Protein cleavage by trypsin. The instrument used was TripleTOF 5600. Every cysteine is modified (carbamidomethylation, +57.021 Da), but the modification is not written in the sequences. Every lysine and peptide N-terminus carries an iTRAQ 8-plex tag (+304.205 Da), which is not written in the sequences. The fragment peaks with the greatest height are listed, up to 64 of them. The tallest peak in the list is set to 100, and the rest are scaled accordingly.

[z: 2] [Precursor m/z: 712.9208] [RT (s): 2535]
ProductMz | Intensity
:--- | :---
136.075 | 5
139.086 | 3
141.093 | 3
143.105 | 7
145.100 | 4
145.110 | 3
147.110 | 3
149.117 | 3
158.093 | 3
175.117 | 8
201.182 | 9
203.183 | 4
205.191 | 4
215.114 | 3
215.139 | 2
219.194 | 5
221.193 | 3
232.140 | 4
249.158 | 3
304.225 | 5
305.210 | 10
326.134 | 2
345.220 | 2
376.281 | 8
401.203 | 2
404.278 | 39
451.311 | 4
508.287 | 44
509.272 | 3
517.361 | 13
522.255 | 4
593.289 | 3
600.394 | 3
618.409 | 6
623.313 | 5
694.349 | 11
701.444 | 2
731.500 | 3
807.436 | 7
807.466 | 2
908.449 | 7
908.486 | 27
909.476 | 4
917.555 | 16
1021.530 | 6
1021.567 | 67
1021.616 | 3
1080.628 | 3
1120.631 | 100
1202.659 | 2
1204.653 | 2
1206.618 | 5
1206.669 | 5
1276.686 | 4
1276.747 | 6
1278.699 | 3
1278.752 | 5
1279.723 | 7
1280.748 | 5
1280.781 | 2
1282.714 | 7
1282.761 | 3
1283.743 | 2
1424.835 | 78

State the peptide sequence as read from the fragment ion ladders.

Since the precursor at m/z 712.9208 has charge 2+, its neutral mass is 1423.827 Da.

We read the y series from the C-terminus, starting from water plus a proton (19.018):
y1 175.117: +156.099 = R
y2 232.140: +57.023 = G
y3 345.220: +113.080 = L/I
y4 508.287: +163.067 = Y
y5 623.313: +115.026 = D
y6 694.349: +71.036 = A
y7 807.436: +113.087 = L/I
y8 908.486: +101.050 = T
y9 1021.567: +113.081 = L/I
Final y -> MH+: 403.27 = V with the terminal +304.21

In the b series, reading runs from the N-terminus and begins at a proton (1.007):
b1 404.278: +403.271 = V with the terminal +304.21
b2 517.361: +113.083 = L/I
b3 618.409: +101.048 = T
b4 731.500: +113.091 = L/I
b6 917.555: +186.055 = possibly A + D, or E + G
b7 1080.628: +163.073 = Y
Delta mass, final b ion to full peptide (MH+ minus water): 326.20 = a stretch of undetermined residues

The peptide matched here is VITLADYIGR; its mass is calculated as 1423.834 Da. The ladders do not distinguish L from I.

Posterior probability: 99%
Ion assignments:
mz,ion
175.12,y1
232.14,y2
345.22,y3
508.29,y4
623.31,y5
694.35,y6
807.44,y7
908.49,y8
1021.57,y9
404.28,b1
517.36,b2
618.41,b3
731.50,b4
917.56,b6
1080.63,b7
158.09,y1-NH3
215.11,y2-NH3
600.39,b3-H2O
376.28,a1
1424.84,precursor
215.14,int IT
401.20,int TLAD
136.08,Imm-Y
305.21,intact tag